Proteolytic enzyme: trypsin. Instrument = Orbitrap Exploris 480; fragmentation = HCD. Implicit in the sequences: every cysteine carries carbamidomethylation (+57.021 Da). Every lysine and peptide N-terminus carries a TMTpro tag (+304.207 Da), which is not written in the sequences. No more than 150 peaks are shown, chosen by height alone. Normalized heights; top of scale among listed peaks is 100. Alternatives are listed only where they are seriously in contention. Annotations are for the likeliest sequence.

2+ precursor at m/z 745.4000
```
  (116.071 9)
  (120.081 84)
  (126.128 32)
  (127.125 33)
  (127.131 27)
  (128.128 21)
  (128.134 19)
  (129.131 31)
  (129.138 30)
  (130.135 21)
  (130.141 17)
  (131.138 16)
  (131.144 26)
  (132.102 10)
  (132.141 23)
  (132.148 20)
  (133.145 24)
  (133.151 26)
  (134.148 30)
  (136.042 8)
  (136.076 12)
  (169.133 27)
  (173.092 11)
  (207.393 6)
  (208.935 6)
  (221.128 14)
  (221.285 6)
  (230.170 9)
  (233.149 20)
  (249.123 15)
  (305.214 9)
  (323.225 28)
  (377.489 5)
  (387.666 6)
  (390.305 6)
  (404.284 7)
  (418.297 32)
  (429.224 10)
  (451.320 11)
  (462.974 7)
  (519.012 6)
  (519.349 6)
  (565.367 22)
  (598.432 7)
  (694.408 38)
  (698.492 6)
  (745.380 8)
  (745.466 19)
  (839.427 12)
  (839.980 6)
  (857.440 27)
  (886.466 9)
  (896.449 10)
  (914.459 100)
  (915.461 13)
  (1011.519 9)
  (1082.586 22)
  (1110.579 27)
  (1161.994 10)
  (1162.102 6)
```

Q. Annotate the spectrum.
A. Imm-F at 120.081, reporter at 126.128, reporter at 127.125, reporter at 127.131, reporter at 128.128, reporter at 128.134, reporter at 129.131, reporter at 129.138, reporter at 130.135, reporter at 130.141, reporter at 131.138, reporter at 131.144, reporter at 132.141, reporter at 132.148, reporter at 133.145, reporter at 133.151, reporter at 134.148, int(FT-CO) at 221.128, y2 at 233.149, int(FT) at 249.123, cleaved tag at 305.214, a1 at 390.305, b1 at 418.297, b2 at 565.367, b3 at 694.408, b4-H2O at 839.427, b4 at 857.440, a5 at 886.466, b5-H2O at 896.449, b5 at 914.459, b5 isotope at 915.461, b6 at 1011.519, a7 at 1082.586, b7 at 1110.579

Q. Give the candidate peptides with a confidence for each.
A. IFEM[Dioxidation]GPVFTL (0.90)

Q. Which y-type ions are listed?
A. y2.